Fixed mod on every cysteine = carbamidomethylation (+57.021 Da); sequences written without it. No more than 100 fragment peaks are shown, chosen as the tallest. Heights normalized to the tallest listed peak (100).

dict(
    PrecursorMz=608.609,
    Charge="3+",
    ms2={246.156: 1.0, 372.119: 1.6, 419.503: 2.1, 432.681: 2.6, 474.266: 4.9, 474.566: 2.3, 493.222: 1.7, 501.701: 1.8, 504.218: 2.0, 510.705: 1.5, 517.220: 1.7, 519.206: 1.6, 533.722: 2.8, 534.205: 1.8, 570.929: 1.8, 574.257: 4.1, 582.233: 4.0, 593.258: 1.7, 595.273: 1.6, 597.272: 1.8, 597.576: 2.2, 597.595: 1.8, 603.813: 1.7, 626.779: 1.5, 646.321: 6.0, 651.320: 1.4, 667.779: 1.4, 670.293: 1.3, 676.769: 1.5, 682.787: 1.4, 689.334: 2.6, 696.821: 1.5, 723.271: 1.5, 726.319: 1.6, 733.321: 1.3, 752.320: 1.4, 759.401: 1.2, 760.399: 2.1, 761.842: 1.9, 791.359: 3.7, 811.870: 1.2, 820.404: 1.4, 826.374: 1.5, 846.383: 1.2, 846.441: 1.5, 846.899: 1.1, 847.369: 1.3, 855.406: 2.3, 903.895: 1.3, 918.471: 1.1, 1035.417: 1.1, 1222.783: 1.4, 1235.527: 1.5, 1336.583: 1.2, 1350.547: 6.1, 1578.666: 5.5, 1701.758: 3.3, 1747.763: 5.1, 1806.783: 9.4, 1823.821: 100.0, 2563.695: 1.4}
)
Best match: NQNINLENSLGDVEAR with a calcium ion in place of two protons (+37.947 Da); the site is not settled
Assignment confidence: 0.90
From protein: Keratin, type I cytoskeletal 18 (Krt18, P05784) | Protein positions: 308-323 | Measured neutral mass: 1822.805 Da
Assigned peaks: parent 1823.821, b12 1350.547, y6 646.321, b14 1578.666, y4 474.266, y14^2 791.359, y15^2 855.406, y8 846.441, b11 1235.527, y15-18^2 846.383, y12-18 1336.583, y7 759.401, y2 246.156

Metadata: Sample origin: Mus musculus. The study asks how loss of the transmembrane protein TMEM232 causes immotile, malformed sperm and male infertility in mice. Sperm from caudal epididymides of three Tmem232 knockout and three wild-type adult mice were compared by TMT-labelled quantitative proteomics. Sample details: material: sperm from caudal epididymis; time: 8 weeks old; multiplexed genotypes: Tmem232 knockout and wild type. The peptides come from proteins digested with trypsin. Recorded on timsTOF Pro. Fragment peaks have been charge-reduced to 1+ wherever their charge could be determined.